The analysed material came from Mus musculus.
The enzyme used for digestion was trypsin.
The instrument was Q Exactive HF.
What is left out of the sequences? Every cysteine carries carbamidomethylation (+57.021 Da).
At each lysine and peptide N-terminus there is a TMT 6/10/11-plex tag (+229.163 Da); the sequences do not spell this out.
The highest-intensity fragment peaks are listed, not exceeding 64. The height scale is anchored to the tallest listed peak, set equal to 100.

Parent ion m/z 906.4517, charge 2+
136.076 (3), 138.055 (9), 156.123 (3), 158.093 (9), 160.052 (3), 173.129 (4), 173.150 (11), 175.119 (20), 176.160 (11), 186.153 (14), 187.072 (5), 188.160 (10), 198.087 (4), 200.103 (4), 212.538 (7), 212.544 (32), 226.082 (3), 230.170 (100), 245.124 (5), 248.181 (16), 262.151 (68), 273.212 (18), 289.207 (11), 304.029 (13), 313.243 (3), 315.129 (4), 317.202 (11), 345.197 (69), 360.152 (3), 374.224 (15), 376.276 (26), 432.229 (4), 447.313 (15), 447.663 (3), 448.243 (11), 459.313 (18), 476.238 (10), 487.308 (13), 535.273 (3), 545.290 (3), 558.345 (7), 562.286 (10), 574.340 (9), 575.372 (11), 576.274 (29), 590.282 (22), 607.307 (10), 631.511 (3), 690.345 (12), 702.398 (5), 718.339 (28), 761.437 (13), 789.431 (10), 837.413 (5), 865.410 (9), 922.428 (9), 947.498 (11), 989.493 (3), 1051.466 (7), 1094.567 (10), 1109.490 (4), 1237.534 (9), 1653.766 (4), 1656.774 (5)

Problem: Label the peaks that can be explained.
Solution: 230.170 tag ion, 315.129 int. GEQ, 317.202 a1, 345.197 b1, 376.276 y1, 447.313 y2, 448.243 a2, 476.238 b2, 558.345 y3-NH3, 562.286 a3, 575.372 y3, 590.282 b3, 690.345 a4, 718.339 b4, 761.437 y5, 837.413 a5, 865.410 b5, 922.428 b6, 947.498 y7, 1051.466 b7, 1094.567 y8, 1237.534 b9

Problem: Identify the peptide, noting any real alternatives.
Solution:
- DMNQFGEGEQAK [0.99]